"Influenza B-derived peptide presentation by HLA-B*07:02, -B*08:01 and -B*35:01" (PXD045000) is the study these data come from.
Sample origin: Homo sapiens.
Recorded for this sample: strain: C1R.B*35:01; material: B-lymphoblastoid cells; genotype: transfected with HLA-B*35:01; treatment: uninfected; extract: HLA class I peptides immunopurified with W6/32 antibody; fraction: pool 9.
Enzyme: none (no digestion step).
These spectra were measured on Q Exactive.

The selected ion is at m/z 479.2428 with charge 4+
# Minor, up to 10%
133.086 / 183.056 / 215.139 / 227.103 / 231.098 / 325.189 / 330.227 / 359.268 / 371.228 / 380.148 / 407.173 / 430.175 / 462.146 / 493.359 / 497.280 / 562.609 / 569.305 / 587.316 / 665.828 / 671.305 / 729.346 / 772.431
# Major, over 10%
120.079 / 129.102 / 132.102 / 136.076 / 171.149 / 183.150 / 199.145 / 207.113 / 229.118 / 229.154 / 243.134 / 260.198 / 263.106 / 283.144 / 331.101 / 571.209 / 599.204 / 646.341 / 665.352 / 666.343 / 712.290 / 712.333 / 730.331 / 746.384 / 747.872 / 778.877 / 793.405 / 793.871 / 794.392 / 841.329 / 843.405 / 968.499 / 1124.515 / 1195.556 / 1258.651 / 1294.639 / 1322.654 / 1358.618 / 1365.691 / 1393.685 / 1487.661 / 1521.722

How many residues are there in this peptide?
The peptide has 15 residues.

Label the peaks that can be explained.
132.10 = y1 | 229.15 = y2 | 729.35 = y6 | 843.41 = y7 | 793.87 = y12++ | 199.15 = b2 | 1322.65 = b10 | 1393.69 = b11 | 778.88 = b12++ | 562.61 = b13+++ | 1258.65 = b10-CH4SO | 171.15 = a2 | 1365.69 = a11 | 120.08 = immonium F | 136.08 = immonium Y

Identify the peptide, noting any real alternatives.
  VVEFRHM(ox)RNHAYEPL (99%)

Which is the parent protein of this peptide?
V-type proton ATPase subunit d 1 (ATP6V0D1, P61421), residues 79 to 93.

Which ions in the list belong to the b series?
b2, b10, b11, b12 and b13.

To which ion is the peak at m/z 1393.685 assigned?
m/z 1393.685 represents b11, namely the first 11 residues (VVEFRHMRNHA), charge 1+.

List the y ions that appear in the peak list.
y1, y2, y6, y7 and y12.